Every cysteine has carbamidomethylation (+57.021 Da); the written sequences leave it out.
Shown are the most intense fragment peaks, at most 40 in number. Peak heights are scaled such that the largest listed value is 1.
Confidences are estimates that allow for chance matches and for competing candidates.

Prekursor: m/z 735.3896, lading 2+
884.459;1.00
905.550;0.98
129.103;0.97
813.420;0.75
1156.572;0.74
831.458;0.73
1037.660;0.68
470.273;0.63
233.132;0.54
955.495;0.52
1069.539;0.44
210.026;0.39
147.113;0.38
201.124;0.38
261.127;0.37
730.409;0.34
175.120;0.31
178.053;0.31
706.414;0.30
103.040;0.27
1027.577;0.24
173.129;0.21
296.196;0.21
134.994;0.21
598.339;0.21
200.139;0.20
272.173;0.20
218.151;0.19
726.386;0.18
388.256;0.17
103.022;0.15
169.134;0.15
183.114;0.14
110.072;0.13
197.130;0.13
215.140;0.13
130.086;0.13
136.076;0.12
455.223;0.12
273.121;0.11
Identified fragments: {"y1+": 175.12, "y2+": 272.17, "y4+": 470.27, "y5+": 598.34, "y6+": 726.39, "y7+": 813.42, "y8+": 884.46, "y9+": 955.50, "y10+": 1069.54, "y11+": 1156.57, "b2+": 201.12, "b2-H2O+": 183.11, "b3-H2O+": 296.20, "a2+": 173.13, "SNA internal": 273.12, "QQPT internal": 455.22}
Sequence: LSISNAASQQPTPR, probability 99%
PTMs: none
Precursor error: +0.8 ppm
Cleavages seen: 11 of 13
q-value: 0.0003
From protein: Mediator of RNA polymerase II transcription subunit 15 (GAL11, P19659)
Taxon: Saccharomyces cerevisiae
Observed mass: 1468.765 Da

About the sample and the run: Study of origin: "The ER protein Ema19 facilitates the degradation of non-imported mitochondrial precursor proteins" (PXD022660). Species in the dataset: Chlamydomonas reinhardtii and Saccharomyces cerevisiae. The digest was prepared with trypsin. Acquisition was done on Q Exactive HF. These are deconvoluted peaks, so an ion of higher charge, the precursor included, can appear at its 1+ m/z.